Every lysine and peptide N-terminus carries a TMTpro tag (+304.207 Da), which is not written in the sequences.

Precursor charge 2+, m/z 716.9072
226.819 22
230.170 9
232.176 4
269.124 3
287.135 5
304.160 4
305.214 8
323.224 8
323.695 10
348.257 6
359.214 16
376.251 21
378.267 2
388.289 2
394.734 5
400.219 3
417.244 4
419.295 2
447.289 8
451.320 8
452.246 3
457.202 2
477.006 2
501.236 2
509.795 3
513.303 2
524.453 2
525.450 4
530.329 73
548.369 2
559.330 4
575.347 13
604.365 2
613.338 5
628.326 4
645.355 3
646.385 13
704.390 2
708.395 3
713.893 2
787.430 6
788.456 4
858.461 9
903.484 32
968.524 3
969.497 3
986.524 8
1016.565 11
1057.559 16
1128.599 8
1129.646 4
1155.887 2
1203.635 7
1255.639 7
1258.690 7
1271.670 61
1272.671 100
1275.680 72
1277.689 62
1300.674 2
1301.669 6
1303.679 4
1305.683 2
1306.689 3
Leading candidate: AAQAAADLIER [0.99]
Chemical formula: C55[13C]7H106N16[15N]2O20
Precursor error: -0.5 ppm
Intensity explained: 37%
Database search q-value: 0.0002
Source protein: Putative soluble lytic transglycosylase (mltE, Q6MNV6)
Position in protein: 434-444
Precursor neutral mass: 1431.800 Da
Peak identities:
  304.160 y2
  417.244 y3
  530.329 y4
  645.355 y5
  787.430 y7
  858.461 y8
  986.524 y9
  1057.559 y10
  376.251 b1
  447.289 b2
  575.347 b3
  646.385 b4
  788.456 b6
  903.484 b7
  1016.565 b8
  1129.646 b9
  1258.690 b10
  287.135 y2-NH3
  400.219 y3-NH3
  513.303 y4-NH3
  628.326 y5-NH3
  968.524 y9-H2O
  969.497 y9-NH3
  348.257 a1
  419.295 a2
  708.395 parent-NH3²⁺
  305.214 cleaved tag

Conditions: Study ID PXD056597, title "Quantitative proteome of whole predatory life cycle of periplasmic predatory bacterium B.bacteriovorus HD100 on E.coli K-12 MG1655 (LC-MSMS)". The specimen is from Bdellovibrio bacteriovorus HD100. Sample conditions: strain: HD100 and K-12 MG1655; material: cell pellet; genotype: wild type; medium: Ca/HEPES buffer. The proteins were cleaved with trypsin. Data were collected on Orbitrap Fusion Lumos.